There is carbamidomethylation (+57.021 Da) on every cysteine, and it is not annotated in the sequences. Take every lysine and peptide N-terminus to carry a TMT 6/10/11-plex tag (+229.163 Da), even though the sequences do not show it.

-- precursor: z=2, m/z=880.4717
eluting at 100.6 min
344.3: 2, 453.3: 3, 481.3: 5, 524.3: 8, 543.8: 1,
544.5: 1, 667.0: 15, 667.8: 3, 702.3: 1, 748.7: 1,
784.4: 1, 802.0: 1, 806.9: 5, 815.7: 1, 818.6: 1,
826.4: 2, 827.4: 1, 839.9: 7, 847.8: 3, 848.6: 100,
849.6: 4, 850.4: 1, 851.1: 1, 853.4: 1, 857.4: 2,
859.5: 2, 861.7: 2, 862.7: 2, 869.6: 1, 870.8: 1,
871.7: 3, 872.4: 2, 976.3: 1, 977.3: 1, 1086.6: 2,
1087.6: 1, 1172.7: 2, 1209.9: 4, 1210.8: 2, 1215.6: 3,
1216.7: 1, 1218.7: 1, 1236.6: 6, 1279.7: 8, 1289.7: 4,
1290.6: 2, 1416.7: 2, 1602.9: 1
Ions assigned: a2 453.3, b2 481.3, y4 524.3, b6 861.7, b9 1236.6, y11 1279.7, y12 1416.7
Top candidate: NHPGLLLM[Oxidation]DTTFR
Reliability: 0.90
Calculated mass: 1758.9290 Da
Bond coverage: 4 of 12
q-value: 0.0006
Protein: Pyruvate carboxylase, mitochondrial (PC, P11498)
Location: 559-571

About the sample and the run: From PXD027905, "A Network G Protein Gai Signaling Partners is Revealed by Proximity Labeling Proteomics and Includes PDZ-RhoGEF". Sample origin: Homo sapiens. The digest was prepared with trypsin. MS/MS on Orbitrap Fusion, fragmentation by CID. Fragments were measured at unit resolution, so match them within 0.5 m/z.